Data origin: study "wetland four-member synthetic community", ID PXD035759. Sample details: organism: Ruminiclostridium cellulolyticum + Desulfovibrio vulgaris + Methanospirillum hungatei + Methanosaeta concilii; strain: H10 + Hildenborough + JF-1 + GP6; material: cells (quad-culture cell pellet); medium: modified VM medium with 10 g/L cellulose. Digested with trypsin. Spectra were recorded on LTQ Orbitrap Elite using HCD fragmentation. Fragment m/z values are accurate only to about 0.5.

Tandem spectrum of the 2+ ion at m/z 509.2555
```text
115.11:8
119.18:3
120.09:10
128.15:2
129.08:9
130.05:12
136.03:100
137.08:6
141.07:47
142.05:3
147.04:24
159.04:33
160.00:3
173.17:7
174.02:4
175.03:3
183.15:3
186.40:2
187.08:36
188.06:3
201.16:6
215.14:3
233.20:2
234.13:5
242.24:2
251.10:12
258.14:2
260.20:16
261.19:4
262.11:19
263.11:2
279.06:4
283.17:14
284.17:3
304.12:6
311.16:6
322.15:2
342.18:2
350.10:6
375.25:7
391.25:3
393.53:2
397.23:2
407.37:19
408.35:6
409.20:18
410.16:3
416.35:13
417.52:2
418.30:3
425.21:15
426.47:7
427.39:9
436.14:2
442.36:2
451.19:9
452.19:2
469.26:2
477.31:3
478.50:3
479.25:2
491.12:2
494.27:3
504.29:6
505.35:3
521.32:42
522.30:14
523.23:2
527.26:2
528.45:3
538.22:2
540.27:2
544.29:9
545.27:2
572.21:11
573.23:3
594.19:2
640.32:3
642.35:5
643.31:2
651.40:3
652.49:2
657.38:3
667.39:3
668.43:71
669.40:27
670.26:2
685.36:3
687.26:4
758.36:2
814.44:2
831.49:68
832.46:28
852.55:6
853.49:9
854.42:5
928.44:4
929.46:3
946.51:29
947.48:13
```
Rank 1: ADYFNFIK - 99%
Modified residues: none
Formula: C50H68N10O13
Calculated monoisotopic mass: 1016.4967 Da
Precursor error: -0.3 ppm
Intensity explained: 63%
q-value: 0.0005
Protein match: Aldo/keto reductase (Ccel_2306, B8I4Y9)
Taxon: Ruminiclostridium cellulolyticum
Residues whose order the peaks leave open: none
Assignments:
- 136.03: imm. Y
- 668.43: y(5)
- 831.49: y(6)
- 521.32: y(4)
- 187.08: b(2)
- 159.04: a(2)
- 946.51: y(7)
- 832.46: y(6) M+1
- 669.40: y(5) M+1
- 147.04: y(1)
- 407.37: y(3)
- 260.20: y(2)
- 522.30: y(4) M+1
- 416.35: y(6)^2+
- 947.48: y(7) M+1
- 130.05: y(1)-NH3
- 120.09: imm. F
- 129.08: y(1)-H2O
- 853.49: b(7)-H2O
- 504.29: y(4)-NH3
- 408.35: y(3) M+1
- 350.10: b(3)
- 928.44: y(7)-H2O
- 505.35: y(4)-NH3 M+1
- 651.40: y(5)-NH3
- 814.44: y(6)-NH3
- 469.26: a(4)
- 479.25: b(4)-H2O
- 758.36: b(6)
- 322.15: a(3)